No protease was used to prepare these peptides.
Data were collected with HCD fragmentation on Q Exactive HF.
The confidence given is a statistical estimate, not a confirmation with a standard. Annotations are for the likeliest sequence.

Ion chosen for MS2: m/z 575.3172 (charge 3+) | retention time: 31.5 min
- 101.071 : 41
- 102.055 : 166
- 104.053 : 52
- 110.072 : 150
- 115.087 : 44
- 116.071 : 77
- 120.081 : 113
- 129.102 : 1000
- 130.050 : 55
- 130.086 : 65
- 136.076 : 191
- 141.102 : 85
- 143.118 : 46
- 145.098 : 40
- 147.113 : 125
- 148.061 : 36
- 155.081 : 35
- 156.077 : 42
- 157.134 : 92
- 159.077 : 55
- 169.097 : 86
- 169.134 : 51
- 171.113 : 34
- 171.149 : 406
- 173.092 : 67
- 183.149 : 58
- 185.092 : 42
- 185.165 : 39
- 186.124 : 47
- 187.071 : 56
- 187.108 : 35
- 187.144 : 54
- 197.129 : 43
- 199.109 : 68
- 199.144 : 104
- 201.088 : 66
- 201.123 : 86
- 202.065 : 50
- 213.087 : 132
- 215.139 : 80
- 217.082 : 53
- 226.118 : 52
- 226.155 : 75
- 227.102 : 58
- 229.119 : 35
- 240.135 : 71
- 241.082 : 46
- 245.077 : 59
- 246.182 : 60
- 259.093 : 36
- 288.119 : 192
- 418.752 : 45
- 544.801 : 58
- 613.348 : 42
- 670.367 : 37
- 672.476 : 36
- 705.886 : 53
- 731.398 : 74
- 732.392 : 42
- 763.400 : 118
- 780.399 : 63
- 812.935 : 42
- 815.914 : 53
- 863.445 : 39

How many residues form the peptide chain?
A total of 15 residues.

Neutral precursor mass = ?
Take the m/z, subtract 1.00728, multiply what remains by 3, and you get 1722.930 Da.

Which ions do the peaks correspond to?
y1+ +K = 147.113, y2+ +V = 246.182, y6+ = 672.476, y11++ = 670.367, y12++ +A = 705.886, y13++ +D = 763.400, y14++ +V = 812.935, b2+ +VV = 199.144, y1-H2O+ = 129.102, y1-NH3+ = 130.086, y13-CH4SO++ = 731.398, a2+ = 171.149, imm E = 102.055, imm M = 104.053, imm Y = 136.076

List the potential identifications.
VVDADEM[Oxidation]YLKGKLVK
Match confidence: near certain

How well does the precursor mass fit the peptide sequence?
Against the calculated m/z of 575.3148, the error is +4.1 ppm.

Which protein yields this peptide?
Fast skeletal muscle myosin heavy chain isoform 2 (G0YU49), residues 40 to 54; it is shared, with other genes numbering 4.

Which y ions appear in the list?
y1, y2, y6, y11, y12, y13 and y14.

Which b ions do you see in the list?
b2.